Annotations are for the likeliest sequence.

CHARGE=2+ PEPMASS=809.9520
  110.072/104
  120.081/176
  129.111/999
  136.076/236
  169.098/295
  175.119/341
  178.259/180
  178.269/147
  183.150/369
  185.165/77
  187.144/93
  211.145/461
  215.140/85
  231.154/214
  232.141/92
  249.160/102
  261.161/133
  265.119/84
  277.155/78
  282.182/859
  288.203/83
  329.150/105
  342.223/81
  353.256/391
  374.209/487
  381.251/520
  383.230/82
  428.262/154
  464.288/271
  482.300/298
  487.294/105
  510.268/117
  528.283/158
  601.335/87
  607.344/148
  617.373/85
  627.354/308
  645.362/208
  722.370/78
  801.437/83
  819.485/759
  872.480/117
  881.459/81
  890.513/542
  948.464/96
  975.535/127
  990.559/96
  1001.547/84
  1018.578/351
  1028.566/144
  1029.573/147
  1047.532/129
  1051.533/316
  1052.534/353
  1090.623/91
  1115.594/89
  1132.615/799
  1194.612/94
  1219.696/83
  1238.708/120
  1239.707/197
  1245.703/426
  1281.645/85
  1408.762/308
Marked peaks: 175.119 -> y1 +R | 510.268 -> y4 +FTS | 890.513 -> y8 | 1018.578 -> y9 +Q | 1132.615 -> y10 +N | 1245.703 -> y11 +L | 1408.762 -> y12 +Y | 211.145 -> b2 +PL | 374.209 -> b3 +Y | 487.294 -> b4 +L | 601.335 -> b5 +N | 1001.547 -> y9-17 | 1115.594 -> y10-17 | 1238.708 -> b11-18 | 183.150 -> a2 | 801.437 -> p-17^2 | 169.098 -> internal AP | 249.160 -> internal LY-28 | 277.155 -> internal LY | 282.182 -> internal APL | 381.251 -> internal APLV | 645.362 -> internal PLVFTS | 120.081 -> immonium F | 136.076 -> immonium Y
Ranking: {"PLYLNQAPLVFTSR": "99%"}
Modified residues: none | Elemental formula: C76H119N19O20 | Calculated mass: 1617.8879 Da | Bond coverage: 7 of 13 | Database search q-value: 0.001 | Organism: Rhizobium etli

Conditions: The sample analysed here came from Rhizobium etli CFN 42. Conditions of this sample: strain: CFN42; material: free-living cells; setting: free-living culture; time: 6 h growth; medium: minimal medium with ammonium chloride and succinate. Digestion of the proteins employed trypsin. Spectra from LTQ, fragmentation method HCD.